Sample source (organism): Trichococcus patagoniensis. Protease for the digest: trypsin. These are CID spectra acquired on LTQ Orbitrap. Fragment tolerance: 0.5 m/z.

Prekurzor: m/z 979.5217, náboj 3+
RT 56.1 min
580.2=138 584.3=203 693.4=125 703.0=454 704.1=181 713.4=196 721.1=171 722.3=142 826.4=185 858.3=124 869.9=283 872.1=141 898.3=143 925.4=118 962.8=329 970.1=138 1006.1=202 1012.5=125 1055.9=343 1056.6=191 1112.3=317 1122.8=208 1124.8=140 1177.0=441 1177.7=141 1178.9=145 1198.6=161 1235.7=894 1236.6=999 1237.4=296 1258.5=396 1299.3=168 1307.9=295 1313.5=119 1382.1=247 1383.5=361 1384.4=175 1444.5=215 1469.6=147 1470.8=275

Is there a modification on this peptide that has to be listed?
Modifications to report: none.

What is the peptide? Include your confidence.
AKVPAILPAATGDSVTMDGESVLEYVFR [90%]

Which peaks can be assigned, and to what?
1235.7 -> y(23)++, 1177.0 -> b(24)++, 1258.5 -> b(25)++, 1055.9 -> b(22)++, 962.8 -> b(20)++, 1112.3 -> b(23)++, 869.9 -> b(18)++, 1382.1 -> b(27)++, 1444.5 -> y(12), 1122.8 -> y(21)++, 584.3 -> y(4), 713.4 -> y(5), 826.4 -> y(6), 1299.3 -> b(26)-H2O++, 1198.6 -> y(10), 1178.9 -> y(22)++, 898.3 -> b(19)++, 580.2 -> b(6), 1012.5 -> y(8), 693.4 -> b(7), 1313.5 -> y(11), 925.4 -> y(7)